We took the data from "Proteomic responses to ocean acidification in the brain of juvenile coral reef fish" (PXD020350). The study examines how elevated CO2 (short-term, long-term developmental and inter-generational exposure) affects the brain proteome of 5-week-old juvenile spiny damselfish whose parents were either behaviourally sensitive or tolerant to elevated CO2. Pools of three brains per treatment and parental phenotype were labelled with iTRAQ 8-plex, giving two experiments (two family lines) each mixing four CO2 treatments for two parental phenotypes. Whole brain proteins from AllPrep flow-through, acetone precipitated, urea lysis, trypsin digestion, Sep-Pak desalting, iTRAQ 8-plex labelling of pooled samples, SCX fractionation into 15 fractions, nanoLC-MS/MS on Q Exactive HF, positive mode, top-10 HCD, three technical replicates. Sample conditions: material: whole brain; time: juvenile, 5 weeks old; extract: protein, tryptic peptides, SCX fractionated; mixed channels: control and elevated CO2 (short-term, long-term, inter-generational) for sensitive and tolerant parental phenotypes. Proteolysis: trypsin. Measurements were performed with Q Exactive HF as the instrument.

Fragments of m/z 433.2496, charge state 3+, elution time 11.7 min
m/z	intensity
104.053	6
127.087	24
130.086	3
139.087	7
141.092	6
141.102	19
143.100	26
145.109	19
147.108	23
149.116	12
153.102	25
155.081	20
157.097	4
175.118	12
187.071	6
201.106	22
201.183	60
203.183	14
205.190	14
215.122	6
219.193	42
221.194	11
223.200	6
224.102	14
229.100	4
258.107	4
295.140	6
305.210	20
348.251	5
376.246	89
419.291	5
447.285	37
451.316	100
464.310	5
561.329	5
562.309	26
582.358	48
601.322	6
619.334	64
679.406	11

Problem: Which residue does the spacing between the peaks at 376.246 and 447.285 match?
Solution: The two peaks differ by 71.039; this matches alanine (A), residue mass 71.037.

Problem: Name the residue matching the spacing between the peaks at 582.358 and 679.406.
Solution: Taking the difference yields 97.048, in agreement with proline (P), residue mass 97.053.

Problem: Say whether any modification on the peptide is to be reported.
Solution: Yes, an iTRAQ 8-plex tag on the N-terminus and an iTRAQ 8-plex tag on K7.

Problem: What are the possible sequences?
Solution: [iTRAQ8plex]-AADGPMK[iTRAQ8plex]
Match probability: 99%

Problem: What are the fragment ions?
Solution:
imm M	104.053
GP-CO internal	127.087
GP internal	155.081
AD internal	187.071
PM-CO internal	201.106
PM internal	229.100
tag ion	305.210
a1	348.251
b1	376.246
a2	419.291
b2	447.285
y1	451.316
b3	562.309
y2	582.358
b4-H2O	601.322
b4	619.334
y3	679.406

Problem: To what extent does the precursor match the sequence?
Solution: The calculated m/z equals 433.2513; accordingly, the error equals -4.0 ppm.

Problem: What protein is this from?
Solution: Glyceraldehyde-3-phosphate dehydrogenase (A0A3Q1FAW6), residues 265 to 271; it is shared, with other genes numbering 1.